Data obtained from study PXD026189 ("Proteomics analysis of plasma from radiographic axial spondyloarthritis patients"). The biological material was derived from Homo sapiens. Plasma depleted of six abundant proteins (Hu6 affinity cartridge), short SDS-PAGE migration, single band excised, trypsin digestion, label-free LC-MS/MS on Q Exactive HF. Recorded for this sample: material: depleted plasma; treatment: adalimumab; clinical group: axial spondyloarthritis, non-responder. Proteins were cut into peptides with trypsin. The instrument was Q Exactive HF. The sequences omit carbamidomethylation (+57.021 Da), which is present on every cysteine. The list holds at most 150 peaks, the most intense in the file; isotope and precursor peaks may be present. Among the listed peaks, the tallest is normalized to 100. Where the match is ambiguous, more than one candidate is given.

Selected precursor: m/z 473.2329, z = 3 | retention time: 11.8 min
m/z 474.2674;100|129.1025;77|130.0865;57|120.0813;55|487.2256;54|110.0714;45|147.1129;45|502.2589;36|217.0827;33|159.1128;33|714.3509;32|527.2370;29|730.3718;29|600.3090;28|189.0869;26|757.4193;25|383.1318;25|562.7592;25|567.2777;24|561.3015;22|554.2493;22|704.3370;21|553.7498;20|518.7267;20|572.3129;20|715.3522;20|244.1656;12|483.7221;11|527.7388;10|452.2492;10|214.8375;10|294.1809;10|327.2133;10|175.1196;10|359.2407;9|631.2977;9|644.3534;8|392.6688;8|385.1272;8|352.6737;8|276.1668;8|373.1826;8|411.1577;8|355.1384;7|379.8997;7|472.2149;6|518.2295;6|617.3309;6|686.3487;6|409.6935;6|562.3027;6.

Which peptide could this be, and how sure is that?
RSENINHN(+0.98)SAFK (prob. 0.99)

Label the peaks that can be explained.
ion	m/z
y1	147.1129
y2	294.1809
y4	452.2492
y5	567.2777
y6	704.3370
y6²⁺	352.6737
y7²⁺	409.6935
y11²⁺	631.2977
b3	373.1826
b4	487.2256
b5	600.3090
b6	714.3509
b8²⁺	483.7221
b9²⁺	527.2370
b10²⁺	562.7592
y1-H2O	129.1025
y1-NH3	130.0865
b9-H2O²⁺	518.2295
b9-NH3²⁺	518.7267
b10-H2O²⁺	553.7498
b10-NH3²⁺	554.2493
a5	572.3129
int. SE-CO	189.0869
int. SE	217.0827
H immonium	110.0714
F immonium	120.0813
b9²⁺ M+1	527.7388
b6 M+1	715.3522

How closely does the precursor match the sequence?
Error in ppm: +1.6 (calculated m/z 473.2321).